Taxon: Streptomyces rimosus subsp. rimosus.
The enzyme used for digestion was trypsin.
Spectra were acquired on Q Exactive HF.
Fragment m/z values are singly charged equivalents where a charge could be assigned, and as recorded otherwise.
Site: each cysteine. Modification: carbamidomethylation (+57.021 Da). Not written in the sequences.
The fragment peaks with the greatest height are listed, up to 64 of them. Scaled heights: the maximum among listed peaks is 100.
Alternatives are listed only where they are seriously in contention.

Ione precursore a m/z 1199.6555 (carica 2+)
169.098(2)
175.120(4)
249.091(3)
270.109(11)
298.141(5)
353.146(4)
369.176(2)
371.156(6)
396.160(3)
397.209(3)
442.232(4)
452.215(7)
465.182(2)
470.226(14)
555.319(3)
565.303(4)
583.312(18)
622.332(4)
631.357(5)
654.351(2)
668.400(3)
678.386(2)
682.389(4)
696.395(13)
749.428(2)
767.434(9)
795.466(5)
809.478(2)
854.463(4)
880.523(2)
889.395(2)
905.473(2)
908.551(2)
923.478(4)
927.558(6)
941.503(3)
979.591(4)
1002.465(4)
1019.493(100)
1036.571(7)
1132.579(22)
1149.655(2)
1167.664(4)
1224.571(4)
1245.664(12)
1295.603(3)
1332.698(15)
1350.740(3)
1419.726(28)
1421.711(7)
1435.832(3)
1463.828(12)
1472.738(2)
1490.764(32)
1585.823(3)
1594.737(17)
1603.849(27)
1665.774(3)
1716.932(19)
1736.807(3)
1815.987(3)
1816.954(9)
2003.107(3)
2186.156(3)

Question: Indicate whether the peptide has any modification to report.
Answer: Negative.

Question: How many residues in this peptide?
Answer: 23 amino acid residues.

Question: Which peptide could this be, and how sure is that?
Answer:
#1 IVPGDTVILASSLIPGNENAVYR (very strong, 99%)

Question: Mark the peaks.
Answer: 175.120 is y1; 622.332 is y5; 1019.493 is y9; 1132.579 is y10; 1245.664 is y11; 1332.698 is y12; 1419.726 is y13; 1490.764 is y14; 1603.849 is y15; 1716.932 is y16; 1815.987 is y17; 2186.156 is y21; 583.312 is b6; 795.466 is b8; 908.551 is b9; 979.591 is b10; 1002.465 is y9-NH3; 565.303 is b6-H2O; 555.319 is a6; 270.109 is internal PGD; 369.176 is internal VPGD; 371.156 is internal PGDT; 470.226 is internal PGDTV

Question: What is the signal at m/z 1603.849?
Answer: The peak at m/z 1603.849 is y15: the last 15 residues (LASSLIPGNENAVYR), charge 1+.